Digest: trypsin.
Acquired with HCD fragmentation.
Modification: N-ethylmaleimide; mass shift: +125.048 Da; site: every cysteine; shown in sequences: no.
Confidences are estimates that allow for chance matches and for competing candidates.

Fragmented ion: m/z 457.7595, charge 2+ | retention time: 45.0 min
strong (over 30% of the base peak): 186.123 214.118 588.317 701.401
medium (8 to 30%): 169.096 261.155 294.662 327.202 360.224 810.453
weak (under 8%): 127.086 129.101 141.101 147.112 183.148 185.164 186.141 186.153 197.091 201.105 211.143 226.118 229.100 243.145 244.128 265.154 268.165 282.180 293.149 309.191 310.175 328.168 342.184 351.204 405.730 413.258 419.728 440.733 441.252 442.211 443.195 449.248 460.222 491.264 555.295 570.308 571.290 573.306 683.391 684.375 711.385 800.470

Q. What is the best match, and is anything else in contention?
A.
- NVLPMVNK: 0.99

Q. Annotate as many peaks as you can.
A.
y1: 147.112
y2: 261.155
y3: 360.224
y4: 491.264
y5: 588.317
y5(2+): 294.662
y6: 701.401
y6(2+): 351.204
y7: 800.470
b2: 214.118
b3: 327.202
b5: 555.295
y1-H2O: 129.101
y2-H2O: 243.145
y2-NH3: 244.128
y5-NH3: 571.290
y6-NH3: 684.375
b2-NH3: 197.091
b3-H2O: 309.191
b3-NH3: 310.175
a2: 186.123
precursor-NH3(2+): 449.248
internal LP-CO: 183.148
internal PM-CO: 201.105
internal LP: 211.143
internal PM: 229.100
internal PMV: 328.168
internal LPM: 342.184
internal VLPM: 441.252
internal PMVN: 442.211

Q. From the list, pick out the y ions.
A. y1, y2, y3, y4, y5, y6 and y7.

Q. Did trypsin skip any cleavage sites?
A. None.

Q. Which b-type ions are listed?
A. b2, b3 and b5.